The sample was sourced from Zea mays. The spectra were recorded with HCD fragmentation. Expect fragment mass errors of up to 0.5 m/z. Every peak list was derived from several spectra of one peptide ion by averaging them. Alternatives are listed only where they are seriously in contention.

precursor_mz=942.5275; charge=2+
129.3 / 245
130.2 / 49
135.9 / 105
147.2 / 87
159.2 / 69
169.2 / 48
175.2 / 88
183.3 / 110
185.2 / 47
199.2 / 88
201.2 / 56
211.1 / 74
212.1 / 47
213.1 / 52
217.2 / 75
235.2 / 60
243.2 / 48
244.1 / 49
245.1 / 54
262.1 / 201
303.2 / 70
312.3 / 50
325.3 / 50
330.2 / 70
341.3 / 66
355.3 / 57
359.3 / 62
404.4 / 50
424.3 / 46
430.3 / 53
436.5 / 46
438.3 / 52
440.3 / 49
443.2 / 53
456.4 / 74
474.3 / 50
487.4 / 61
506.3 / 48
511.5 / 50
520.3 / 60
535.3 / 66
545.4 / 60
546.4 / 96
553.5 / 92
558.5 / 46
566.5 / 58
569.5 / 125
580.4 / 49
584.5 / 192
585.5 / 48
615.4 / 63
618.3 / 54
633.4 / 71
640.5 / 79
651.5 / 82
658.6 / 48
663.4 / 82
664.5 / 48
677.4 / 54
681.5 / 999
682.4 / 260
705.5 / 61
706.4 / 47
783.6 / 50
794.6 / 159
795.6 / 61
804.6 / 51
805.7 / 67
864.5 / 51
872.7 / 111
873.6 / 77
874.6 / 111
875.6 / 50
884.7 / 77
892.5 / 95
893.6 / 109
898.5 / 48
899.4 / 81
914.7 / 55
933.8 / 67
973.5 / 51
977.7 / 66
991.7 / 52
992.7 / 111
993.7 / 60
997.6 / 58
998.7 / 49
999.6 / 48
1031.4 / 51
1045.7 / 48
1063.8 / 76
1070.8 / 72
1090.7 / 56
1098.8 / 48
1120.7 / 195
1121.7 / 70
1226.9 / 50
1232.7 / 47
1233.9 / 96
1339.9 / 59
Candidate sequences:
1. SSFSELLGAVVLPPPSGVK - confident, 98%
Molecular formula: C87H142N20O26
Fragment annotation: 147.2: y1 or a2, 175.2: b2, 303.2: y3, 487.4: y5, 520.3: b5-18, 566.5: y6-18, 584.5: y6, 585.5: y6 13C, 633.4: b6-18, 651.5: b6, 663.4: y7-18, 681.5: y7, 682.4: y7 13C, 794.6: y8, 795.6: y8 13C, 864.5: a9, 874.6: b9-18, 892.5: b9, 893.6: y9, 899.4: y18^2, 991.7: b10, 992.7: y10, 993.7: y10 13C, 1045.7: y11-18, 1063.8: y11, 1090.7: b11, 1120.7: y12, 1121.7: y12 13C, 1233.9: y13